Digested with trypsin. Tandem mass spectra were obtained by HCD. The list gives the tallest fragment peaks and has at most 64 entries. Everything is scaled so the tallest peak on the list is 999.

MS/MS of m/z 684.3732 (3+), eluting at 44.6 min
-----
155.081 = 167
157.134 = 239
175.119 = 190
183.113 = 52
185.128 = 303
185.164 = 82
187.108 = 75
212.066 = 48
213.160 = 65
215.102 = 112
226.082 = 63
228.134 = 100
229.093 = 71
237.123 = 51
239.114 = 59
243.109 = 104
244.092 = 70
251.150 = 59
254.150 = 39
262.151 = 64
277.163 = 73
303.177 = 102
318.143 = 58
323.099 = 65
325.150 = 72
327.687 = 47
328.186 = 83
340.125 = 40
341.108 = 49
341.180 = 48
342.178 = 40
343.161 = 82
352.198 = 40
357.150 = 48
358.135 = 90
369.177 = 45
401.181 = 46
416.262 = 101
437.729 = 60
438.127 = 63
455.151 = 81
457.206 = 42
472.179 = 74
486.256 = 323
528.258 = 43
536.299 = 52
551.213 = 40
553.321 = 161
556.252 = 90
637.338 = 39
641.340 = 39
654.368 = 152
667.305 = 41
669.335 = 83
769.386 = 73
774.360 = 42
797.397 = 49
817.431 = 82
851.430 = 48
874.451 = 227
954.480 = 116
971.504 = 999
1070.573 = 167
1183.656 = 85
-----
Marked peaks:
- 155.081: int(PG)
- 157.134: a2
- 175.119: y1
- 185.128: b2
- 185.164: int(VI-CO)
- 187.108: int(DV-CO)
- 213.160: int(VI)
- 215.102: int(DV)
- 228.134: int(LN)
- 229.093: int(NN)
- 239.114: int(TH)
- 243.109: int(NQ)
- 244.092: int(QD)
- 251.150: int(HL)
- 254.150: int(VPG)
- 277.163: y4++
- 303.177: y2
- 318.143: int(PGY)
- 327.687: y5++
- 328.186: int(DVI)
- 342.178: int(LNN)
- 343.161: int(QDV)
- 352.198: int(THL)
- 357.150: int(NNQ)
- 358.135: int(NQD)
- 416.262: y3
- 437.729: y7++
- 457.206: int(NQDV)
- 472.179: int(NNQD)
- 486.256: y8++
- 536.299: y4-NH3
- 553.321: y4
- 556.252: int(PGYTH)
- 669.335: int(PGYTHL)
- 769.386: b7
- 817.431: y6
- 851.430: b8-NH3
- 874.451: y7
- 954.480: y8-NH3
- 971.504: y8
- 1070.573: y9
- 1183.656: y10
Sequences that fit:
1) LALNNQDVIVPGYTHLQR, 99%
Molecular formula: C91H147N27O27 | Calculated mass: 2050.0960 Da | Error: +0.9 ppm | Explained intensity: 81% | Cleavages seen: 12 of 17 | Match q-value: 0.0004 | Measured neutral mass: 2050.098 Da | Order taken from the database: L1-A2, L3-D7